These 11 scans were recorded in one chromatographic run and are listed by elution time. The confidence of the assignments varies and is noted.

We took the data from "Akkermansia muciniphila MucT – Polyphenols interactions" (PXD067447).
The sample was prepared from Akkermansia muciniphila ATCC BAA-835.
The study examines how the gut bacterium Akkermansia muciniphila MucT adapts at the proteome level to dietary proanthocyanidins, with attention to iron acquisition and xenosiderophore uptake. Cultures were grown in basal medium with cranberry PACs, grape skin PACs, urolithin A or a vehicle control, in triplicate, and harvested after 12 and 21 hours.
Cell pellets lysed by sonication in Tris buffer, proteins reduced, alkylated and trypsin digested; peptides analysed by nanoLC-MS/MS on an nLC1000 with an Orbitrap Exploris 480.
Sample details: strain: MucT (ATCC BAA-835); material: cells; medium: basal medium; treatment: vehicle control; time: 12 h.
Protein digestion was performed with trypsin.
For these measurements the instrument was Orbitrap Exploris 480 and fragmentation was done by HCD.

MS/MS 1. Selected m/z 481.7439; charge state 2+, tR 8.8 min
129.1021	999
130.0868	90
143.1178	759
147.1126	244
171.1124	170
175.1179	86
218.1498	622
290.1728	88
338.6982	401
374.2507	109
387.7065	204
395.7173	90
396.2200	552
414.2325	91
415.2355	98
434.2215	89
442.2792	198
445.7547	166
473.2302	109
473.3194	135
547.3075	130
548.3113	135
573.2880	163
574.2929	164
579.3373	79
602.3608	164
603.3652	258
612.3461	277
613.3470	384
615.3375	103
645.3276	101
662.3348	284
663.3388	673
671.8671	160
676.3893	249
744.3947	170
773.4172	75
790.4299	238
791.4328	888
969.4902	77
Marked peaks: {"175.1179": "y1 +R", "442.2792": "y4 +GLP", "579.3373": "y5 +H", "290.1728": "y5^2+", "676.3893": "y6 +P", "338.6982": "y6^2+", "473.2302": "precursor-NH3^2+"}
Sequence: NGDPHGLPR, 0.90
Molecular formula: C40H63N15O13
Explained intensity: 12%
Bond coverage: 4 of 8
Protein match: tRNA N6-adenosine threonylcarbamoyltransferase (tsaD, B2UQZ0)
Stretches of unproven order: N1-D3, G6-P8
Likely interfering peptide: AVKDLTDAK [z=2] - y1 147.1126, b2 171.1124, y2 218.1498, b4 414.2325, y4 434.2215, y5 547.3075, y6 662.3348, y7 790.4299

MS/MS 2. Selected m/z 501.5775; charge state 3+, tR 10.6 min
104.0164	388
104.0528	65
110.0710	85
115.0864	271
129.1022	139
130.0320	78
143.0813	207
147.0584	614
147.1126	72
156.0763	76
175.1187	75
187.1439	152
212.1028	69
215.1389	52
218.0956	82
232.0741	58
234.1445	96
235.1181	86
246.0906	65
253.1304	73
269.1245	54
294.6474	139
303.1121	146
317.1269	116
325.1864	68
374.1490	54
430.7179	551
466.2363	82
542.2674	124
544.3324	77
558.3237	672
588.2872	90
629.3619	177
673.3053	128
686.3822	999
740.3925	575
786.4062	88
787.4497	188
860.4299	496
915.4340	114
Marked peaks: {"156.0763": "y1 +H", "253.1304": "y2 +P", "588.2872": "y5 +PHT", "294.6474": "y5^2+", "542.2674": "b4", "673.3053": "b5 +M", "915.4340": "b7 +LE", "235.1181": "y2-H2O", "269.1245": "b2-NH3", "104.0528": "imm. M", "110.0710": "imm. H"}
Sequence: ERQQMLEPHTPH, 0.90
Molecular formula: C63H99N21O20S
Explained intensity: 13%
Bond coverage: 5 of 11
Protein match: Polyphosphate kinase (ppk, B2UQN5)
Stretches of unproven order: E1-Q4, L6-E7, P8-T10

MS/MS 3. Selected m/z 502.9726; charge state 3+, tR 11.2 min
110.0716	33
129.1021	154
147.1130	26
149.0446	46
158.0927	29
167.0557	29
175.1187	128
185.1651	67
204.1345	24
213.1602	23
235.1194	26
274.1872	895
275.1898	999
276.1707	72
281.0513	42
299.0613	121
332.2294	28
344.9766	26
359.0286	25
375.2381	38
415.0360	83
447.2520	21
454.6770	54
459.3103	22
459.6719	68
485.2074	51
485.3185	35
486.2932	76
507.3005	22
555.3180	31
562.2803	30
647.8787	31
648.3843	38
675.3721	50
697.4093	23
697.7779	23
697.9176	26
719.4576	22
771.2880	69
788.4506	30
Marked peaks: {"147.1130": "y1 +K", "204.1345": "y2 +G", "332.2294": "y3 +K", "447.2520": "y4 +D", "562.2803": "y5 +D", "675.3721": "y6 +I", "788.4506": "y7 +I", "555.3180": "y10^2+ +HAL", "647.8787": "y12^2+ +GK", "697.4093": "y13^2+ +V", "213.1602": "b2 +LV", "719.4576": "b7", "129.1021": "y1-H2O", "185.1651": "a2", "110.0716": "imm. H", "648.3843": "y12^2+ isotope"}
Sequence: LVGKHALIIDDKGK, 0.90
Molecular formula: C68H119N19O19
Explained intensity: 17%
Bond coverage: 10 of 13
Protein match: Restriction modification system DNA specificity domain (Amuc_1914, B2UNL1)
Stretches of unproven order: G3-K4, H5-L7

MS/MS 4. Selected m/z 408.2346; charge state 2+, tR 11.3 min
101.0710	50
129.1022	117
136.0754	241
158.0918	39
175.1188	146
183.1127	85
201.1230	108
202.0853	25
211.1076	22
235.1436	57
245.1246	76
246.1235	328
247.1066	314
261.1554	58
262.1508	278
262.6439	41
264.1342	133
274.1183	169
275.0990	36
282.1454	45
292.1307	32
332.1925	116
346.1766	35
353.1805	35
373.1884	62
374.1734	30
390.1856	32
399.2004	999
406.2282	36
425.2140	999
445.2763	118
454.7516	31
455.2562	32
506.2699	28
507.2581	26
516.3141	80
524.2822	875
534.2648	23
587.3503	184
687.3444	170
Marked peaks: {"261.1554": "y3 +GGK", "332.1925": "y4 +A", "445.2763": "y5 +L", "516.3141": "y6 +A", "587.3503": "y7 +A", "129.1022": "y1-H2O", "211.1076": "b2-H2O", "282.1454": "b3-H2O", "353.1805": "b4-H2O", "201.1230": "a2"}
Sequence: EVAALAGGK, 0.90
Molecular formula: C35H62N10O12
Explained intensity: 14%
Bond coverage: 5 of 8
Protein match: Alanine--tRNA ligase (alaS, B2UKT4)
Stretches of unproven order: E1-V2, G7-K9

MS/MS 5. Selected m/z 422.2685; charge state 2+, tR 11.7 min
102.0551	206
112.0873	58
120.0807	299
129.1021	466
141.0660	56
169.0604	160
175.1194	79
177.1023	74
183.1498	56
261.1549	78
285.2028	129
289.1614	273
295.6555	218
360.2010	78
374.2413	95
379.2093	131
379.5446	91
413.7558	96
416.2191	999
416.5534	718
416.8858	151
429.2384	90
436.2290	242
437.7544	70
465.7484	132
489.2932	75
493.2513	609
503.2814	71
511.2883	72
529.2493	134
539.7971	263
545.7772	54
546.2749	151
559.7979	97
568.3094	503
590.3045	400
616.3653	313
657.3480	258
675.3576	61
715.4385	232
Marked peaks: {"261.1549": "y3 +GGK", "374.2413": "y4 +L", "503.2814": "y5 +E", "616.3653": "y6 +L", "715.4385": "y7 +V", "129.1021": "y1-H2O", "413.7558": "precursor-NH3^2+", "102.0551": "imm. E"}
Sequence: KVLELGGK, 0.90
Molecular formula: C38H70N10O11
Explained intensity: 19%
Bond coverage: 5 of 7
Protein match: 2,3-bisphosphoglycerate-independent phosphoglycerate mutase (gpmI, B2UMU5)
Stretches of unproven order: G6-K8
Likely interfering peptide: EGGFRKPGFGGR [z=3] - y1 175.1194, y3 289.1614, y4 436.2290, y5 493.2513, y6 590.3045, b6 675.3576

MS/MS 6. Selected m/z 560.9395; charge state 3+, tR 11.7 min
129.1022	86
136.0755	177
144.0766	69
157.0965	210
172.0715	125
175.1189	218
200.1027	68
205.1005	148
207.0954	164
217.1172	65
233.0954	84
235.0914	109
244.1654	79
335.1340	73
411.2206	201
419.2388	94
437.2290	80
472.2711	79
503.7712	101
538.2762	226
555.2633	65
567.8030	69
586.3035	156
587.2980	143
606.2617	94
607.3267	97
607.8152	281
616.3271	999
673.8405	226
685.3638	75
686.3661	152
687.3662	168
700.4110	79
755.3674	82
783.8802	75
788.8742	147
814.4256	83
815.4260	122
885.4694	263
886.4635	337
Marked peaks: {"175.1189": "y1 +R", "503.7712": "y8^2+", "567.8030": "y9^2+ +Q", "616.3271": "y10^2+ +P", "673.8405": "y11^2+ +D", "755.3674": "y12^2+ +Y", "783.8802": "y13^2+ +G", "172.0715": "b2 +NG", "335.1340": "b3 +Y", "607.8152": "y10-NH3^2+", "144.0766": "a2", "555.2633": "precursor-NH3^3+", "136.0755": "imm. Y"}
Sequence: NGYDPQYGARPMRR, 0.99
Molecular formula: C71H109N25O21S
Explained intensity: 41%
Bond coverage: 7 of 13
Protein match: ATPase AAA-2 domain protein (Amuc_0059, B2ULB6)
Stretches of unproven order: Y7-R13

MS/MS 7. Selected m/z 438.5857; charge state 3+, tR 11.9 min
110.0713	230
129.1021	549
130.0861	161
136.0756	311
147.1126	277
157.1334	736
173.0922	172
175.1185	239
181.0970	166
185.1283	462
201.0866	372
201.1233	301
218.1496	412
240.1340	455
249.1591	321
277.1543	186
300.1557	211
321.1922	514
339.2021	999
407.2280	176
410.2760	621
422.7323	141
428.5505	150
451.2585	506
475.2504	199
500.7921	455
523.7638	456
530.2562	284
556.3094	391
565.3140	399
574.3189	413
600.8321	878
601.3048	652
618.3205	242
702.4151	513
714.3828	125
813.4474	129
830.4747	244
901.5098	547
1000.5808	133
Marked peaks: {"147.1126": "y1 +K", "218.1496": "y2 +A", "475.2504": "y4 +QE", "574.3189": "y5 +V", "702.4151": "y6 +K", "830.4747": "y7 +Q", "901.5098": "y8 +A", "451.2585": "y8^2+", "1000.5808": "y9 +V", "500.7921": "y9^2+", "565.3140": "y10^2+ +E", "600.8321": "y11^2+ +A", "185.1283": "b2 +LA", "129.1021": "y1-H2O", "130.0861": "y1-NH3", "201.1233": "y2-NH3", "556.3094": "y5-H2O", "813.4474": "y7-NH3", "407.2280": "y7-NH3^2+", "157.1334": "a2", "173.0922": "int(AE-CO)", "201.0866": "int(AE)", "300.1557": "int(AEV)"}
Sequence: LAEVAQKVQEAK, 0.99
Molecular formula: C57H100N16O19
Explained intensity: 59%
Bond coverage: 10 of 11
Protein match: Band 7 protein (Amuc_0578, B2UPD8)
Stretches of unproven order: Q9-E10

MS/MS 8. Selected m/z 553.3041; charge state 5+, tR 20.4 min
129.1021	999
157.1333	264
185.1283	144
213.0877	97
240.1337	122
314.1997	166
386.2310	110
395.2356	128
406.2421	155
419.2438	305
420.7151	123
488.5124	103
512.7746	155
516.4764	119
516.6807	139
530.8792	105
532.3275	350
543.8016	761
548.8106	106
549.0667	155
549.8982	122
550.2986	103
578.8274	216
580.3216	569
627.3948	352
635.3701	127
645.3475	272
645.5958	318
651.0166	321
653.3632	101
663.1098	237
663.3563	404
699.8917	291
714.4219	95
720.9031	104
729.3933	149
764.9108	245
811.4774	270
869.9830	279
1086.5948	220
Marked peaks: {"419.2438": "y3 +LMR", "532.3275": "y4 +L", "395.2356": "y6^2+ +EK", "1086.5948": "y9 +PAE", "543.8016": "y9^2+", "729.3933": "y12^2+ +NEK", "764.9108": "y13^2+ +A", "869.9830": "y15^2+ +PL", "580.3216": "y15^3+", "651.0166": "y17^3+ +PD", "516.4764": "y22^5+", "185.1283": "b2 +LA", "512.7746": "b9^2+", "653.3632": "b12^2+ +PLA", "386.2310": "y6-H2O^2+", "157.1333": "a2", "549.8982": "precursor-NH3^5+", "213.0877": "int(PD)", "516.6807": "y22^5+ isotope"}
Sequence: LAKEQNKPDPLANEKPAEEKLLMR, 0.90
Molecular formula: C120H204N34O38S
Explained intensity: 49%
Bond coverage: 9 of 23
Protein match: Carboxyl-terminal protease (Amuc_1631, B2UM07)
Stretches of unproven order: L1-A2, K3-K7, P8-D9, P10-L11, N13-K15, P16-E18, E19-K20, L22-R24

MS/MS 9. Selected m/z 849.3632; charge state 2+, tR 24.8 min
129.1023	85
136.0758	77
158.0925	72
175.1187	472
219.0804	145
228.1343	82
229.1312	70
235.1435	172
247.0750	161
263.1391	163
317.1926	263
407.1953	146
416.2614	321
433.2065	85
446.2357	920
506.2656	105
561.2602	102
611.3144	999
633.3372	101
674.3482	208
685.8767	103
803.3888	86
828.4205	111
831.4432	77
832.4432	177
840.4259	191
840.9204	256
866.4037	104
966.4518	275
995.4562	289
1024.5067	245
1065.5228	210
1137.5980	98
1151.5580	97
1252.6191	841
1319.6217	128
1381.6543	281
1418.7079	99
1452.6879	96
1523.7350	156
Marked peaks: {"407.1953": "y3 +MEK", "506.2656": "y4 +V", "129.1023": "y1-H2O", "674.3482": "y6-H2O"}
Sequence: GDMADNGIECSVVMEK, 0.60
Likely interfering peptide: VYVDRVYEIDEAAR [z=2] - y1 175.1187, b2 263.1391, y3 317.1926, y4 446.2357, y5 561.2602, b5 633.3372, y7 803.3888, y8 966.4518, b8 1024.5067, y9 1065.5228, b9 1137.5980, b10 1252.6191, b11 1381.6543, b13 1523.7350

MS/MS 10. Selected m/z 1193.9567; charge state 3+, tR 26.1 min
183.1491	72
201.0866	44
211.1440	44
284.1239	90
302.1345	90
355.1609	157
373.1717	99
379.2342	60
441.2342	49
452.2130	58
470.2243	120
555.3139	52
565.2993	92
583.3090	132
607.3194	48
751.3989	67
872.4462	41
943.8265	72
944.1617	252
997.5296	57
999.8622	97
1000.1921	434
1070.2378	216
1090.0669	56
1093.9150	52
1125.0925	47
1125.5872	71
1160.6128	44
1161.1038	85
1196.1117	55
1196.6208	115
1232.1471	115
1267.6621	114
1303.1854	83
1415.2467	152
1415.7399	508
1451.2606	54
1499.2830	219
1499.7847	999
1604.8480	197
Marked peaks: {"872.4462": "y8", "1125.0925": "y24^2+", "1160.6128": "y25^2+ +A", "1196.1117": "y26^2+ +A", "1415.2467": "y31^2+", "1499.2830": "y33^2+ +PA", "201.0866": "b2 +AE", "302.1345": "b3 +T", "373.1717": "b4 +A", "470.2243": "b5 +P", "583.3090": "b6 +I", "751.3989": "b8 +PA", "284.1239": "b3-H2O", "355.1609": "b4-H2O", "452.2130": "b5-H2O", "565.2993": "b6-H2O", "555.3139": "a6", "379.2342": "int(APIP)", "1125.5872": "y24^2+ isotope", "1196.6208": "y26^2+ isotope"}
Sequence: AETAPIPAPQAAAAAANAPVAGVRPGAGTSAPEQASVNK, 0.90
Molecular formula: C153H251N47O52
Explained intensity: 33%
Bond coverage: 10 of 38
Protein match: Membrane protein insertase YidC (yidC, B2URJ4)
Stretches of unproven order: A1-E2, P7-A8, P9-A13, A16-A31, P32-K39

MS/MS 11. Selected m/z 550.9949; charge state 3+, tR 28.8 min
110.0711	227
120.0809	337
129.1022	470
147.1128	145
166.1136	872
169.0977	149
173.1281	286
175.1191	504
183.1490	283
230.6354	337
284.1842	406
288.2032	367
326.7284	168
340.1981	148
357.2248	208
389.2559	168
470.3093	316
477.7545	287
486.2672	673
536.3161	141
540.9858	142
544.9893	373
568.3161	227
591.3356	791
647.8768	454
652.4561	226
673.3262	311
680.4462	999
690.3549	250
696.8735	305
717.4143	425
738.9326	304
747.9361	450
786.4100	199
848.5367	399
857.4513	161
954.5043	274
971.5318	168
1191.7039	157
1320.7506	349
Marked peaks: {"175.1191": "y1 +R", "166.1136": "y2^2+ +R", "230.6354": "y3^2+ +E", "690.3549": "y5 +TE", "971.5318": "y8 +PAL", "486.2672": "y8^2+", "591.3356": "y10^2+ +PI", "647.8768": "y11^2+ +L", "357.2248": "b3 +SIR", "470.3093": "b4 +L", "284.1842": "b5^2+ +P", "680.4462": "b6 +I", "389.2559": "b7^2+ +P", "848.5367": "b8 +A", "1191.7039": "b11 +LTE", "1320.7506": "b12 +E", "738.9326": "b13^2+ +R", "673.3262": "y5-NH3", "786.4100": "y6-NH3", "857.4513": "y7-NH3", "954.5043": "y8-NH3", "477.7545": "y8-NH3^2+", "717.4143": "y12-NH3^2+", "340.1981": "b3-NH3", "173.1281": "a2", "544.9893": "precursor-H2O^3+", "169.0977": "int(PA)"}
Sequence: SIRLPIPALTEERR, 0.99
Molecular formula: C72H127N23O21
Explained intensity: 74%
Bond coverage: 10 of 13
Protein match: Ribosome-recycling factor (frr, B2UKL9)
Stretches of unproven order: S1-R3, T10-E11